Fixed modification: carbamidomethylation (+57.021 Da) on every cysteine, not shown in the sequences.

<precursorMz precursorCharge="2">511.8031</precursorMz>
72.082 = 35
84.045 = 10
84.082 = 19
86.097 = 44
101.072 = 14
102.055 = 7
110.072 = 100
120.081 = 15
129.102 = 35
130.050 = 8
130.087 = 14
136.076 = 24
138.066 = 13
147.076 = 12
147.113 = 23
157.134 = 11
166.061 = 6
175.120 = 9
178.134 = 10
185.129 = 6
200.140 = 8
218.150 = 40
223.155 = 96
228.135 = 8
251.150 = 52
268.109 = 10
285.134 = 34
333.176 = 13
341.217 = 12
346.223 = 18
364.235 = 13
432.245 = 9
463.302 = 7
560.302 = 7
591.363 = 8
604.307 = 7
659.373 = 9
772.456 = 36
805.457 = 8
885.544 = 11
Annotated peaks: imm. V 72.082 | imm. Q-17 84.045 | imm. K-17 84.082 | imm. L/I 86.097 | imm. Q 101.072 | imm. H 110.072 | y1-18 129.102 | y1-17 130.087 | y1 147.113 | y2-18 200.140 | y2 218.150 | a2 223.155 | internal-VQ 228.135 | b2 251.150 | y3 333.176 | internal-LVQ 341.217 | b3-18 346.223 | b3 364.235 | y4 432.245 | b4 463.302 | y5 560.302 | b5 591.363 | y6 659.373 | y7 772.456 | b7 805.457 | y8 885.544
Ranking:
* HILVQVDAK | 99%
Modified residues: none | Chemical formula: C46H79N13O13 | Calculated mass: 1021.5920 Da | Bond coverage: 8 of 8 | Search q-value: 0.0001 | Protein match: Peptidylprolyl cis-trans isomerase (MXAN_0468, Q1DF35) | Taxon: Myxococcus xanthus | Precursor neutral mass: 1021.592 Da | Stretches of unproven order: none

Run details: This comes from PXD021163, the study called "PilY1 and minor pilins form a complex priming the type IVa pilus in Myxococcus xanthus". This sample is of Myxococcus xanthus DK 1622 origin. Sample details: strain: DK1622 derivative. Proteins were digested with trypsin. Run on Q Exactive.